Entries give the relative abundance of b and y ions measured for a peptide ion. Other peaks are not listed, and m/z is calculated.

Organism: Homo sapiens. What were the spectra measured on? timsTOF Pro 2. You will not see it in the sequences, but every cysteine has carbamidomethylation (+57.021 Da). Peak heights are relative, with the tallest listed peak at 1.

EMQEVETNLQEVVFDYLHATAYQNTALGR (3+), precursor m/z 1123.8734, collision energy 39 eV
746.303/1.000 b6
518.192/0.981 b4
1074.477/0.725 b9
1205.114/0.523 y21^2+
1138.531/0.495 b19^2+
1312.659/0.449 y23^2+
617.260/0.440 b5
1491.236/0.440 y26^2+
970.487/0.422 y17^2+
847.350/0.385 b7
1302.655/0.367 y12
1377.180/0.339 y24^2+
1262.135/0.174 y22^2+
1148.572/0.083 y20^2+

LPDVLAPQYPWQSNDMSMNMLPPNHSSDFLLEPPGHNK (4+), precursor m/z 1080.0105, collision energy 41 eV
834.472/1.000 b8
1122.547/0.819 y20^2+
1000.005/0.597 y18^2+
778.384/0.591 y7
1455.154/0.591 y26^2+
789.389/0.543 y14^2+
649.342/0.537 y6
943.463/0.517 y17^2+
609.361/0.510 b6
1519.184/0.463 y27^2+
1188.067/0.389 y21^2+
1297.103/0.383 y23^2+
1065.526/0.376 y19^2+
1231.583/0.376 y22^2+
1280.667/0.362 b11
894.937/0.349 y16^2+
706.413/0.262 b7
425.239/0.242 b4
997.535/0.228 b9
891.468/0.174 y8
1495.758/0.060 b13

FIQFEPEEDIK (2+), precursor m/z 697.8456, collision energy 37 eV
730.362/1.000 y6
1135.494/0.771 b9
633.309/0.667 y5
1006.473/0.590 y8
389.218/0.581 b3
891.425/0.476 b7
504.266/0.448 y4
859.404/0.171 y7
1134.531/0.086 y9

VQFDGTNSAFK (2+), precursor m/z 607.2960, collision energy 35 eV
986.458/1.000 y9
724.362/0.842 y7
667.341/0.402 y6
365.218/0.359 y3
228.134/0.326 b2
452.250/0.261 y4
566.293/0.255 y5
375.203/0.217 b3
839.389/0.163 y8
1114.516/0.060 y10